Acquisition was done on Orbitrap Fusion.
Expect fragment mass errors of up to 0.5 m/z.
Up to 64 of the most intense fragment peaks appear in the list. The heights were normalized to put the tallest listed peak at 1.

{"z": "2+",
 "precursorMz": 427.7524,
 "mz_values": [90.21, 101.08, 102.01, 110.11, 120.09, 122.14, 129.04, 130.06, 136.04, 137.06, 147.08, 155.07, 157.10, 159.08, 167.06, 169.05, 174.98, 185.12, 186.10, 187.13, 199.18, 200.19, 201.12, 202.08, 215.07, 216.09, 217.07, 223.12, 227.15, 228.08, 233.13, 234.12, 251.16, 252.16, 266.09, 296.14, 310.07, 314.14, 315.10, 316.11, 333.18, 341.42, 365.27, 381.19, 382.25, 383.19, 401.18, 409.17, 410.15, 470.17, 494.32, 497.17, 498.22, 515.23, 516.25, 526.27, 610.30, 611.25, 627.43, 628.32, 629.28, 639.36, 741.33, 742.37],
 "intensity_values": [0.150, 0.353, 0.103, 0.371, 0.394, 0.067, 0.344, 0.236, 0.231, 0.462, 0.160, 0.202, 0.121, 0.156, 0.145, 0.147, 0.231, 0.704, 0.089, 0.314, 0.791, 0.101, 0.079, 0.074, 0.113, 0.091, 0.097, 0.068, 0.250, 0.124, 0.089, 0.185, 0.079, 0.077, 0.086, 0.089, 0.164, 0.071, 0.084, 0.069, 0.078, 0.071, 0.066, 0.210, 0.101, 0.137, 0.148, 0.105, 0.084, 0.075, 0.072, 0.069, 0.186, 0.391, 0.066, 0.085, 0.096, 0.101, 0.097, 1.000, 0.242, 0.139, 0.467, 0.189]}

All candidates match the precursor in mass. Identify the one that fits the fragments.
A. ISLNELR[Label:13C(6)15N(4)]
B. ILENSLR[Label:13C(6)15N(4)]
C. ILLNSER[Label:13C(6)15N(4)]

C, sequence ILLNSER[Label:13C(6)15N(4)].

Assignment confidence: 98%
Matched peaks: 185.12: y1+, 314.14: y2+, 401.18: y3+, 515.23: y4+, 628.32: y5+, 741.33: y6+, 227.15: b2+, 167.06: y1-H2O+, 296.14: y2-H2O+, 383.19: y3-H2O+, 497.17: y4-H2O+, 498.22: y4-NH3+, 610.30: y5-H2O+, 611.25: y5-NH3+, 199.18: a2+, 516.25: y4+ isotope, 629.28: y5+ isotope, 742.37: y6+ isotope